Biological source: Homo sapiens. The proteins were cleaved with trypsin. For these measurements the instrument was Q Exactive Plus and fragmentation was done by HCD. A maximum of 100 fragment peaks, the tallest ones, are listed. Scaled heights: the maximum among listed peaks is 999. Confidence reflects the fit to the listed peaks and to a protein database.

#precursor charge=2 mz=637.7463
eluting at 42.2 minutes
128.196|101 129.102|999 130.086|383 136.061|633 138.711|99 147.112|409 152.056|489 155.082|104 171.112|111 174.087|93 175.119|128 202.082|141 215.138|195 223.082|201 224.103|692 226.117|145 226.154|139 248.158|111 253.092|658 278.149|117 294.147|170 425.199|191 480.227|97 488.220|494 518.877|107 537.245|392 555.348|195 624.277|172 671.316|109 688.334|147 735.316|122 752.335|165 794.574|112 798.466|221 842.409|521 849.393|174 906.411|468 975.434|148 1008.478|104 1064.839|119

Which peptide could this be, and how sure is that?
- NSS(ph)GPQSGWM(ox)K, high, 98%

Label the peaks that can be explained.
m/z 129.102: y1-H2O
m/z 130.086: y1-NH3
m/z 147.112: y1
m/z 174.087: a2
m/z 202.082: b2
m/z 294.147: y2
m/z 425.199: y7 2+
m/z 480.227: y3
m/z 488.220: y9-H3PO4 2+
m/z 537.245: y4
m/z 624.277: y5
m/z 735.316: y6-NH3
m/z 752.335: y6
m/z 842.409: y8-CH4SO
m/z 849.393: y7
m/z 906.411: y8
m/z 975.434: y9-H3PO4